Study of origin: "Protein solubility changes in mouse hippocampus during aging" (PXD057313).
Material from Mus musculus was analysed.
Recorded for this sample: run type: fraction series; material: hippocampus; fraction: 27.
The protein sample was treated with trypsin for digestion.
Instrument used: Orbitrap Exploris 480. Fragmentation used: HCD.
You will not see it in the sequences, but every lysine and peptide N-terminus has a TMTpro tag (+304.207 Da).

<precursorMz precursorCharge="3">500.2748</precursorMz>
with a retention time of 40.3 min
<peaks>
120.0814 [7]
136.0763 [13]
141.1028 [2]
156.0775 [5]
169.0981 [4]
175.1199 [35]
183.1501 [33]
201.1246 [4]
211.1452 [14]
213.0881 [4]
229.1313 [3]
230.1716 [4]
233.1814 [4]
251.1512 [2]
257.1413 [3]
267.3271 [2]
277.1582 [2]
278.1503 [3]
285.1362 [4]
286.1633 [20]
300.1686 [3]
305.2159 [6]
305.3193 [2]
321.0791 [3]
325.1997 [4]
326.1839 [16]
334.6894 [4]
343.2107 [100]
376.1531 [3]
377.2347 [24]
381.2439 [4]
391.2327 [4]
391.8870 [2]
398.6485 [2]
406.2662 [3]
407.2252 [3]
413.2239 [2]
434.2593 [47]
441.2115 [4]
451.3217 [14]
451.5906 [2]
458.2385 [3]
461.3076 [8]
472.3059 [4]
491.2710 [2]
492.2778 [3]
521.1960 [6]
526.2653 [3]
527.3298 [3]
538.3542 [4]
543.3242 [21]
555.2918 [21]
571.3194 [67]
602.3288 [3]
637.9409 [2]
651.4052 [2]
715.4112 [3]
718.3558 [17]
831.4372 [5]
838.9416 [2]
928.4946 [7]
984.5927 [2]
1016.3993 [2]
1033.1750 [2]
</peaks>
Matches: {"EHPIYPDPAR": 0.99}
Theoretical neutral mass: 1497.7901 Da
Mass error: +8.3 ppm
Bond coverage: 8 of 9
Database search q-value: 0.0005
From protein: Activating molecule in BECN1-regulated autophagy protein 1 (Ambra1, A2AH22)
Position in protein: 712-721
Organism: Mus musculus
Precursor neutral mass: 1497.803 Da
Peaks accounted for:
175.1199: y(1)
343.2107: y(3)
458.2385: y(4)
555.2918: y(5)
278.1503: y(5)²⁺
718.3558: y(6)
831.4372: y(7)
928.4946: y(8)
434.2593: b(1)
571.3194: b(2)
286.1633: b(2)²⁺
334.6894: b(3)²⁺
391.2327: b(4)²⁺
229.1313: y(2)-NH3
325.1997: y(3)-H2O
326.1839: y(3)-NH3
441.2115: y(4)-NH3
277.1582: b(2)-H2O²⁺
406.2662: a(1)
543.3242: a(2)
141.1028: internal PA-CO
169.0981: internal PA
183.1501: internal PI-CO
211.1452: internal PI
213.0881: internal PD
376.1531: internal YPD
136.0763: imm(Y)
305.2159: intact tag